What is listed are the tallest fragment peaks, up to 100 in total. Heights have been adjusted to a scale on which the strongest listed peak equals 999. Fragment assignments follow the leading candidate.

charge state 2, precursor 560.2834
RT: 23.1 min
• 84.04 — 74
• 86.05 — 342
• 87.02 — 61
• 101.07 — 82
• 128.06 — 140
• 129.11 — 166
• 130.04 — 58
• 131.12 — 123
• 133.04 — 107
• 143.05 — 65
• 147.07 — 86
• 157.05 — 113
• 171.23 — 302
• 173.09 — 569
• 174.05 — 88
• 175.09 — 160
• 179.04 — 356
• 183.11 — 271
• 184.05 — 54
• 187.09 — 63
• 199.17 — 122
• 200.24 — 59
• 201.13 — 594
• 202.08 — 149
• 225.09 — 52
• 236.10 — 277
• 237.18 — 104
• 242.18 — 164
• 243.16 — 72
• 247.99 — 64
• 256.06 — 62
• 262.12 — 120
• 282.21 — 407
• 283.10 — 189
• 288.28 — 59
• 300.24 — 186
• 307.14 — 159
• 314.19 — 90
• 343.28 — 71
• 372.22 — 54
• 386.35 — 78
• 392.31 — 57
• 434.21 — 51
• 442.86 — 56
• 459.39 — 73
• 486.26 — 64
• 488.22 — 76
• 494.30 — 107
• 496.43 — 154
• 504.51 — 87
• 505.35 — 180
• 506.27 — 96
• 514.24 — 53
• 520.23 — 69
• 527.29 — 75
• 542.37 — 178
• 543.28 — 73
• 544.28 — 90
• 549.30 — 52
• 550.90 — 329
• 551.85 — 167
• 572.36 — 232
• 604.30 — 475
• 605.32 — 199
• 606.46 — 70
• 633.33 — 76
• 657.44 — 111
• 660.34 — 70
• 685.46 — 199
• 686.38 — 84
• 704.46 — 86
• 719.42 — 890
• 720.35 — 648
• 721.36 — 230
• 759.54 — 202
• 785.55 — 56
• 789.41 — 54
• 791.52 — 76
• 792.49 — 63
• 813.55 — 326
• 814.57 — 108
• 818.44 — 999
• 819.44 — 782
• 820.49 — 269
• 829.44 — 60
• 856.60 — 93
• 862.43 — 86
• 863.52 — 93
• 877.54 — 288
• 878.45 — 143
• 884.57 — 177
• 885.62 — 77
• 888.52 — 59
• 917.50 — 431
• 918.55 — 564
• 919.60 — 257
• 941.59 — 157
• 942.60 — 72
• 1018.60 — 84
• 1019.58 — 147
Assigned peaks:
mz,ion
179.04,y1 +C[Carbamidomethyl]
236.10,y2 +G
307.14,y3 +A
819.44,y8
372.22,b4
459.39,b5 +S
572.36,b6 +I
685.46,b7 +L
813.55,b8 +Q
884.57,b9 +A
941.59,b10 +G
129.11,a1
657.44,a7
785.55,a8
86.05,Imm-L/I
686.38,b7 M+1
814.57,b8 M+1
820.49,y8 M+1
885.62,b9 M+1
942.60,b10 M+1
ID: RSGASILQAGC[Carbamidomethyl]
Certainty: 99%
PTMs: carbamidomethylation on C11; Error: +1.8 ppm; Matched intensity: 23%; Bond coverage: 8 of 10; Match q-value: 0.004; Organism: Homo sapiens

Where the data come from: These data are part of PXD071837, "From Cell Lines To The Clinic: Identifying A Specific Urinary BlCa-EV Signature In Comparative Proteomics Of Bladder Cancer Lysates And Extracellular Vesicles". organism=Homo sapiens. enzyme=trypsin. Spectra were recorded on Orbitrap Eclipse using HCD fragmentation. Expect fragment mass errors of up to 0.5 m/z.